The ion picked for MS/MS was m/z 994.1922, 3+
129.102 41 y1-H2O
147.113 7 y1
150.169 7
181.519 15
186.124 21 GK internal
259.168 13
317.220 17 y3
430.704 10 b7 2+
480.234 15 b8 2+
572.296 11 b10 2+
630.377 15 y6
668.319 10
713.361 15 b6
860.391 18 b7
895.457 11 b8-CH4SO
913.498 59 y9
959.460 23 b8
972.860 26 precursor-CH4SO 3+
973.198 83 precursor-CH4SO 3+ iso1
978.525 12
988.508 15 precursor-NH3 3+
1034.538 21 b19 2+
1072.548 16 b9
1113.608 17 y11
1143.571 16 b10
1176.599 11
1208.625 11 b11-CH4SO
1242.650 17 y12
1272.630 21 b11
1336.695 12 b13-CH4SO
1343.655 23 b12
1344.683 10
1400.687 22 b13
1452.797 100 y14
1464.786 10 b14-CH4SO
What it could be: {"NREEALM[+15.9949]VLAEAGKPLESLPADLAEAVK": "99%"}
Mods: oxidation on M7
Chemical formula: C129H218N34O44S
Calculated mass: 2979.5587 Da
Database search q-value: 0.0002
Source protein: Protein RETICULATA-RELATED 4 (KIW84_074924, A0A9D5A168)
Protein positions: 94-121
Stretches of unproven order: N1-L6, P15-L16, S18-L19, P20-D22, L23-E25, A26-V27

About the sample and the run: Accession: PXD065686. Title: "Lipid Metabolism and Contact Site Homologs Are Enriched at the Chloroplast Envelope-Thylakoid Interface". The sample originates from Lathyrus oleraceus. Sample details: material: chloroplast membrane fraction; extract: sucrose gradient membrane fraction, in-gel tryptic digest. Protein cleavage by trypsin. The instrument was Orbitrap Eclipse.